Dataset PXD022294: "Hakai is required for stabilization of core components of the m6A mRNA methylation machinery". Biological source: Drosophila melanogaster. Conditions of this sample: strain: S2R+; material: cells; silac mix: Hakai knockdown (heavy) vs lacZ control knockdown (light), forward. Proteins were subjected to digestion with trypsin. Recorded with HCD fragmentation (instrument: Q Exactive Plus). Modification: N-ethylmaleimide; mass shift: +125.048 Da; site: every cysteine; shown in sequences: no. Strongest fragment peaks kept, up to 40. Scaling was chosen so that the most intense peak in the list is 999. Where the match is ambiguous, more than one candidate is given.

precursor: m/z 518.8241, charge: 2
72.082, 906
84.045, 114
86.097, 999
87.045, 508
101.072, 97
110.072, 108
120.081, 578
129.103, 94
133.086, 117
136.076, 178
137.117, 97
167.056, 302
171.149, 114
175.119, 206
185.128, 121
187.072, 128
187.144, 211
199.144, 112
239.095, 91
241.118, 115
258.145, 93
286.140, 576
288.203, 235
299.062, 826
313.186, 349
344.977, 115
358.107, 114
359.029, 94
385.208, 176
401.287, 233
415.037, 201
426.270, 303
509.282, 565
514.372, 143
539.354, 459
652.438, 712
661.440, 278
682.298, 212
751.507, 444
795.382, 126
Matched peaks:
185.128 y1
313.186 y3
426.270 y4
539.354 y5
652.438 y6
751.507 y7
187.072 b2
286.140 b3
385.208 b4
258.145 a3
171.149 int VV-28
199.144 int VV
72.082 imm. V
86.097 imm. L/I
Hits:
1. ADVVLLLGAR(+10.01) (prob. 99%)
Elemental formula: C40[13C]6H83N9[15N]4O13; Theoretical neutral mass: 1035.6316 Da; Precursor mass error: +2.0 ppm; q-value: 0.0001; From protein: 2-hydroxyacyl-CoA lyase (Hacl, Q7K3B7); Stretches of unproven order: A1-D2, G8-A9